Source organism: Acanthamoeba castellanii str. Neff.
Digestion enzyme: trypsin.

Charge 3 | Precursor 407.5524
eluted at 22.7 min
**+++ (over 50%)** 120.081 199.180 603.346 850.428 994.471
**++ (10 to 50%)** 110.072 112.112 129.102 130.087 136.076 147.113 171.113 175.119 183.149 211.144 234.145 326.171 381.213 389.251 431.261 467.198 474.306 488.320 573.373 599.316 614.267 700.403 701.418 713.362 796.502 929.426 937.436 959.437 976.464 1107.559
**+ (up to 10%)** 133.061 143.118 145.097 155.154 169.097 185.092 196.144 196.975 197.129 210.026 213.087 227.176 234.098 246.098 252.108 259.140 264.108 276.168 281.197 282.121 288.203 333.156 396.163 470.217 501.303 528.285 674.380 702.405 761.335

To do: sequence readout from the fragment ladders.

Neutral precursor mass: 1219.635 Da, from m/z 407.5524 at charge 3+.

In the y series, reading runs from the C-terminus and begins at water plus a proton (19.018):
y1 147.113: +128.095 = K
y2 234.145: +87.032 = S
y3 381.213: +147.068 = F
y4 528.285: +147.072 = F
y5 599.316: +71.031 = A
y6 713.362: +114.046 = N
y7 850.428: +137.066 = H
y9 994.471: +144.043 = perhaps G + S (order unknown)
y10 1107.559: +113.088 = L/I
Gap from the last y ion to MH+: 113.08 = L/I

Combined: LL[gap 144.043]HNAFFSK. These steps give only the mass of each gap. L = Leu or Ile.

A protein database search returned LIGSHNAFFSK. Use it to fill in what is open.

144.043 Da is GS, whose residues add up to 144.053.
Whole peptide: calculated 1219.635 Da, measured 1219.635.

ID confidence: 99%
Annotated peaks:
110.072 imm(H)
120.081 imm(F)
129.102 y1-H2O
130.087 y1-NH3
143.118 internal IG-CO
147.113 y1
171.113 internal IG
199.180 a2
227.176 b2
234.145 y2
252.108 internal HN
264.108 internal GSH-H2O
282.121 internal GSH
333.156 internal NAF
381.213 y3
396.163 internal GSHN
470.217 internal HNAF
528.285 y4
599.316 y5
713.362 y6
850.428 y7
976.464 y9-H2O
994.471 y9
1107.559 y10